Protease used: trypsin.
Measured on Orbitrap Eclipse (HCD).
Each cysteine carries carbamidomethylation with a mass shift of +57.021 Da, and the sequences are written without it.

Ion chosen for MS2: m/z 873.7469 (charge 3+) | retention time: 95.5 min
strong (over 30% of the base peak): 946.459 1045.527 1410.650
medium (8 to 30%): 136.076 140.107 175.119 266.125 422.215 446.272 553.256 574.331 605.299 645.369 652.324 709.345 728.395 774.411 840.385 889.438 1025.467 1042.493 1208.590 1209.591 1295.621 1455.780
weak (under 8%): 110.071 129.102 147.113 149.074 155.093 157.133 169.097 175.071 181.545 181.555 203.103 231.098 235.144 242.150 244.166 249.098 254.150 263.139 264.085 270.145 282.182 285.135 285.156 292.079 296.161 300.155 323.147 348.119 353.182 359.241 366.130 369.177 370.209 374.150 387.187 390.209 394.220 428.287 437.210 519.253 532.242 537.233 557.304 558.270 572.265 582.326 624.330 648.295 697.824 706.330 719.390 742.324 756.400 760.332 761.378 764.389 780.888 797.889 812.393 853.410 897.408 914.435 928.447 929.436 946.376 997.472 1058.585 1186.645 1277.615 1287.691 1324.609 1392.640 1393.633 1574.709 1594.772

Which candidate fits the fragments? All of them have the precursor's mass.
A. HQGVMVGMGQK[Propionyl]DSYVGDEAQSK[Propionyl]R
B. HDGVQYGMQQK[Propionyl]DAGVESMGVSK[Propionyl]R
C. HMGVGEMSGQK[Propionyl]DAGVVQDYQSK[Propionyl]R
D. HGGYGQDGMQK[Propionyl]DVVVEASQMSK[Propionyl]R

The answer is A. Matched b and y ions: 28 for A, 4 for B, 4 for C and 5 for D.

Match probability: 90%
Peak annotations: 175.119 y1+, 359.241 y2+, 446.272 y3+, 574.331 y4+, 645.369 y5+, 774.411 y6+, 889.438 y7+, 946.459 y8+, 1045.527 y9+, 1208.590 y10+, 1295.621 y11+, 1410.650 y12+, 1594.772 y13+, 797.889 y13++, 266.125 b2+, 323.147 b3+, 422.215 b4+, 553.256 b5+, 652.324 b6+, 709.345 b7+, 840.385 b8+, 897.408 b9+, 1025.467 b10+, 1209.591 b11+, 605.299 b11++, 1324.609 b12+, 706.330 b13++, 1574.709 b14+, 557.304 y4-NH3+, 756.400 y6-H2O+, 928.447 y8-H2O+, 929.436 y8-NH3+, 1277.615 y11-H2O+, 1392.640 y12-H2O+, 853.410 y14-NH3++, 249.098 b2-NH3+, 1393.633 b13-H2O+, 394.220 a4+, 624.330 a6+, 812.393 a8+, 997.472 a10+, 235.144 int. YV-CO, 263.139 int. YV, 285.156 int. QGV, 300.155 int. K[Propionyl]D, 348.119 int. DSY-H2O, 366.130 int. DSY, 369.177 int. K[Propionyl]DS-H2O, 370.209 int. GQK[Propionyl], 374.150 int. GMGQ, 387.187 int. K[Propionyl]DS, 110.071 immonium H, 136.076 immonium Y